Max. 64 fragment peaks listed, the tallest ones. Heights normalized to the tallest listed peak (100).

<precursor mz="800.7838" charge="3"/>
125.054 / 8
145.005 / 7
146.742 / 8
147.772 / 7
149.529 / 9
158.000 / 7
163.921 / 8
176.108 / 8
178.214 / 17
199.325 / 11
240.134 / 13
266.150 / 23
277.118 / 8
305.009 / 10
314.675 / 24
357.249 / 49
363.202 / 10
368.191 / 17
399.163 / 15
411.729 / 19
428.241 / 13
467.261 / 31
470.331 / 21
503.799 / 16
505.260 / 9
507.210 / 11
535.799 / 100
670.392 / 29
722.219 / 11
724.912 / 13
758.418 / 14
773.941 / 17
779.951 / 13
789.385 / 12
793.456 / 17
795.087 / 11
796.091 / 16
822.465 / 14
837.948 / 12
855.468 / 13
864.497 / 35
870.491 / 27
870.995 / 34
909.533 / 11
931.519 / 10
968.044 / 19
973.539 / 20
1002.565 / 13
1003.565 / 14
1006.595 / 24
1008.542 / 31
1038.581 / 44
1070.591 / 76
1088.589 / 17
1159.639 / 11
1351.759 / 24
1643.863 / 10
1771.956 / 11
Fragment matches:
973.539,y8
1070.591,y9 +P
535.799,y9^2
1351.759,y12 +PLA
724.912,y13^2 +P
870.491,y16^2 +PPP
1038.581,y20^2
467.261,b6
758.418,b9 +PPP
855.468,b10 +P
1006.595,y9-CH4SO
503.799,y9-CH4SO^2
240.134,PAA internal
266.150,APP internal
363.202,APPP internal
870.995,y16^2 13C
Possible identities:
#1 AGVPAAPPPPPPPLAPPLIM(ox)ENLK - strong, 90%
PTMs: oxidation on M20; Chemical formula: C113H182N26O29S; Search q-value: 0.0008; Source protein: Leiomodin-1 (Lmod1, A0A0G2K0D3)

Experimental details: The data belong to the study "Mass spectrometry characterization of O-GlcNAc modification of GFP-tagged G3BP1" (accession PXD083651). Organisms in this study: Homo sapiens and Rattus norvegicus. The study asks whether O-GlcNAcylation regulates stress granule formation in cardiomyocytes through the stress granule scaffold G3BP1. EGFP-tagged human G3BP1 was expressed in rat H9c2 cardiac cells, affinity purified, and the gel band was analysed by LC-MS/MS to map O-GlcNAc sites. Conditions of this sample: strain: H9c2; material: cardiomyoblast cells, GFP-Trap eluate gel band; genotype: overexpression of human EGFP-G3BP1 (adenovirus); dose: MOI 50; time: 24 h after transduction; medium: DMEM with 10% fetal bovine serum; extract: GFP-Trap pull-down, in-gel trypsin digest; fraction: gel bands a-b (~79 kDa doublet). The peptides result from digestion with trypsin. The measurements used Orbitrap Fusion Lumos as the mass spectrometer and HCD for fragmentation.